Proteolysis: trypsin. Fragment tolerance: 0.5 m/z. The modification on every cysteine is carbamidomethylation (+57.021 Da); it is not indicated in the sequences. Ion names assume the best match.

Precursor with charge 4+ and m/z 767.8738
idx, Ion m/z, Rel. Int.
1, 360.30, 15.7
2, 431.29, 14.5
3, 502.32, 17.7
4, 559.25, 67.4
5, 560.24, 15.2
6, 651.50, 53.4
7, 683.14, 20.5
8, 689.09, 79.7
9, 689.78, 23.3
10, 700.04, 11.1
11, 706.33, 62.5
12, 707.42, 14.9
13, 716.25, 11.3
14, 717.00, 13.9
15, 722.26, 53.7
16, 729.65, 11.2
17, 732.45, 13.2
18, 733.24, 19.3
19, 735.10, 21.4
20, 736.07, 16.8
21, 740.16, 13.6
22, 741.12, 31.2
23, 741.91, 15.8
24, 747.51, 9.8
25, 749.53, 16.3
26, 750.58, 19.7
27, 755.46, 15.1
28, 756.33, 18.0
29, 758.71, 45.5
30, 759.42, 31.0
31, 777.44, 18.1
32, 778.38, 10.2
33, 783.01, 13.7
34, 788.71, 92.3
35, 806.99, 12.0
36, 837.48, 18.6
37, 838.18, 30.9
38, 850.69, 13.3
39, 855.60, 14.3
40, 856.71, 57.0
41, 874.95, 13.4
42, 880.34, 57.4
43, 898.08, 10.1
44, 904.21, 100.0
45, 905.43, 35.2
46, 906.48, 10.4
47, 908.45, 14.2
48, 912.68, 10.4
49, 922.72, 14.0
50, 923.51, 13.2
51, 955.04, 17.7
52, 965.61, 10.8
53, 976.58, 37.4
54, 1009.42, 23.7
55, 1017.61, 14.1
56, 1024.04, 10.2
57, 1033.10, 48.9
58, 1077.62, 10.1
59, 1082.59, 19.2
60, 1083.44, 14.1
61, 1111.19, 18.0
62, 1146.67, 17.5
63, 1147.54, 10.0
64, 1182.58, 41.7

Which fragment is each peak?
y3 = 360.30, y4 = 431.29, y5 = 502.32, y6 = 559.25, y6 isotope = 560.24, b17+++ = 651.50, b18+++ = 689.09, y7 = 706.33, y7 isotope = 707.42, b19+++ = 722.26, b20+++ = 741.12, y8-H2O = 759.42, y8 = 777.44, y8 isotope = 778.38, b22+++ = 788.71, b15++ = 855.60, b24+++ = 856.71, b8 = 880.34, b16++ = 912.68, b17++ = 976.58, b18++ = 1033.10, b19++ = 1082.59, b20++ = 1111.19, b21++ = 1146.67

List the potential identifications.
* NHGVIM[Oxidation]PDANKENCLNQLVGAAFGAAGQR 99%

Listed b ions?
b8, b15, b16, b17, b18, b19, b20, b21, b22 and b24.

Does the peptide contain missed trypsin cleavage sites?
The sequence shows 1: after K11.